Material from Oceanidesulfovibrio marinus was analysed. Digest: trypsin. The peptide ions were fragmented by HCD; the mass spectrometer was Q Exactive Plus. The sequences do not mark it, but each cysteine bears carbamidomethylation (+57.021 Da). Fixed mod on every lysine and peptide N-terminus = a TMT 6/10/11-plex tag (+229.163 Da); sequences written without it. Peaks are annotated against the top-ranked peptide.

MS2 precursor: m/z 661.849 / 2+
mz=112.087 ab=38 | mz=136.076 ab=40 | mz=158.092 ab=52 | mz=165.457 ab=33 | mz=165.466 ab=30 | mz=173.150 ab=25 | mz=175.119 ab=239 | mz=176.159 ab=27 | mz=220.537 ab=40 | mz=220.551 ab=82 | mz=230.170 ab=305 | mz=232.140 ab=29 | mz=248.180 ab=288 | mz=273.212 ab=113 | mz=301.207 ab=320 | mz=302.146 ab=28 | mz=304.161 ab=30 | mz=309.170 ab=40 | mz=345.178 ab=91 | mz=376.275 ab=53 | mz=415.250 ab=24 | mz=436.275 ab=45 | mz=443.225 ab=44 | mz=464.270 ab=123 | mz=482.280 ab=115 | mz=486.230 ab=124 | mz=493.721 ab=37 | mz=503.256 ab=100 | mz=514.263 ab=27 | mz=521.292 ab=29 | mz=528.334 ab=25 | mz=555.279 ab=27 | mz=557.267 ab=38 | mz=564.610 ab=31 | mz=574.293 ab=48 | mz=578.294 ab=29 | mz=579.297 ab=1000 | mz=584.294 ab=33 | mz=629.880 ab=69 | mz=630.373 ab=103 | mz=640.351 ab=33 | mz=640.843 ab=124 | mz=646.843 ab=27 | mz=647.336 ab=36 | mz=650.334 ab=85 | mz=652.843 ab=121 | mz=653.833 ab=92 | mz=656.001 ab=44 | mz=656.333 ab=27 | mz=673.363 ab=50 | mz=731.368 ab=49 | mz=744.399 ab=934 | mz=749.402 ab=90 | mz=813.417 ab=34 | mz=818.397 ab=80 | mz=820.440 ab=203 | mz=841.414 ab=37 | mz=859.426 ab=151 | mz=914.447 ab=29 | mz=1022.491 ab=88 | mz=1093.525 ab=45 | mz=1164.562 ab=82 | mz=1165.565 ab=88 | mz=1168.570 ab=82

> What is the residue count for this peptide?
11 residues long.

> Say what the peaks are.
y1 at 175.119 | y2 at 232.140 | y5 at 503.256 | y6 at 574.293 | y7 at 673.363 | y8 at 744.399 | y9 at 859.426 | y10 at 1022.491 | b1 at 301.207 | b2 at 464.270 | b3 at 579.297 | b4 at 650.334 | b5 at 749.402 | b6 at 820.440 | y1-NH3 at 158.092 | y3-NH3 at 302.146 | y5-NH3 at 486.230 | y6-NH3 at 557.267 | y7-NH3 at 656.333 | y9-H2O at 841.414 | a1 at 273.212 | a2 at 436.275 | parent-H2O(2+) at 652.843 | imm R-NH3 at 112.087 | imm Y at 136.076 | intact tag at 230.170

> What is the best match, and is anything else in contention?
AYN[Deamidated]AVAPSSGR (prob. 0.99)

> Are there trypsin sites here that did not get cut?
Zero.

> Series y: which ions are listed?
y1, y2, y5, y6, y7, y8, y9 and y10.

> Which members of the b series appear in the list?
b1, b2, b3, b4, b5 and b6.